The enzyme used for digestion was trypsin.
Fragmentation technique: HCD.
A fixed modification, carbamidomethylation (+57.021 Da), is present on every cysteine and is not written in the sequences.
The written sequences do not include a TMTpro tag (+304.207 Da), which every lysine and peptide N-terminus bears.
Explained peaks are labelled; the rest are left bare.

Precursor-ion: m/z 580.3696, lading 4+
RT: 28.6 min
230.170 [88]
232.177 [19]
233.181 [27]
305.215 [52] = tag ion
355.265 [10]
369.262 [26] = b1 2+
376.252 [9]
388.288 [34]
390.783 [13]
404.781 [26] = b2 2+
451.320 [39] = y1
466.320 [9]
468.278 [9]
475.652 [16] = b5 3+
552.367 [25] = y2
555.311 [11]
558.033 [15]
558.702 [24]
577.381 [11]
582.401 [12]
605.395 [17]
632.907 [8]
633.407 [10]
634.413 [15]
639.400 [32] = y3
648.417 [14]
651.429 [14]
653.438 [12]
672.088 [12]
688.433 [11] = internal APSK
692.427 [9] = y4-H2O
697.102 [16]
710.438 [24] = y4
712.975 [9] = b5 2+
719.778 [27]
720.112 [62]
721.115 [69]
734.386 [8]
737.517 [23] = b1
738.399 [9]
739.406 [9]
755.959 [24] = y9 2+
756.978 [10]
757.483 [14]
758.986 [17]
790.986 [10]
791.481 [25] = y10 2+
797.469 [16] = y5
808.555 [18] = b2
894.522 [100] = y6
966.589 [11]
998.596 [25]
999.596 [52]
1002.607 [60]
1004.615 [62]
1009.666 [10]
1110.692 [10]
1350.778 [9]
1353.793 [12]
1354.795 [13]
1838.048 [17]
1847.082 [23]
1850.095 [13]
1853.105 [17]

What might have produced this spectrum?
KAPSKPSASTK (firm, 99%)

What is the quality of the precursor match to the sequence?
Calculated m/z: 580.3692; error: +0.7 ppm.

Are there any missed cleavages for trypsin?
Yes, 1; the enzyme did not cut after K1.